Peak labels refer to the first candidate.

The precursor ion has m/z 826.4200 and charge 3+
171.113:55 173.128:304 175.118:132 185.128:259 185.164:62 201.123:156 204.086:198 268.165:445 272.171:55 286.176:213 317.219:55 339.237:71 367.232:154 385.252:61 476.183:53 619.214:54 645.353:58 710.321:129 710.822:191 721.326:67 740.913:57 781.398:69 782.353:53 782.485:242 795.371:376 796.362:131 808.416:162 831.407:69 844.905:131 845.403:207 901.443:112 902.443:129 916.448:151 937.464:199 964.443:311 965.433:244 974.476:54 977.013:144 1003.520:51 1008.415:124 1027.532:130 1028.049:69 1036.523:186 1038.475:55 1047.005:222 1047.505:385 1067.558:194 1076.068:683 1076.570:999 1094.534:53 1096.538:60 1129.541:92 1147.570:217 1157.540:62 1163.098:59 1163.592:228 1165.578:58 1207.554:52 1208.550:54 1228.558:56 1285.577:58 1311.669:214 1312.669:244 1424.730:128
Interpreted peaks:
m/z 185.128: b2
m/z 268.165: b3-H2O
m/z 286.176: b3
m/z 317.219: y3
m/z 367.232: b4-H2O
m/z 645.353: y6
m/z 781.398: y13 2+
m/z 808.416: y7
m/z 916.448: b9
m/z 937.464: y8
m/z 1036.523: y9
m/z 1038.475: y18-NH3 2+
m/z 1047.005: y18 2+
m/z 1047.505: y18 2+ isotope
m/z 1096.538: y19 2+
m/z 1147.570: y10-NH3
m/z 1157.540: b21-NH3 2+
m/z 1311.669: y11
m/z 1312.669: y11 isotope
m/z 1424.730: y12
Match: AITVFS[Formyl]PDGHLFQVEYAQEAVK
Match probability: 80%

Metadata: Organism(s): Homo sapiens. Pathological Tau was isolated from post-mortem brain tissue of people with different tauopathies to find disease-specific molecular features. This subset compares progressive supranuclear palsy, corticobasal degeneration and Pick's disease in one brain region (Brodmann area 39). Brain homogenised, sarkosyl-insoluble fraction isolated, FASP digestion with trypsin, C18 desalting; nanoLC (120 min gradient, C18) on Q Exactive, label-free DDA with HCD. Recorded for this sample: material: brain tissue, Brodmann area 39; extract: sarkosyl-insoluble fraction; clinical group: progressive supranuclear palsy. Protease for the digest: trypsin. Instrument and fragmentation method: Q Exactive HF, HCD.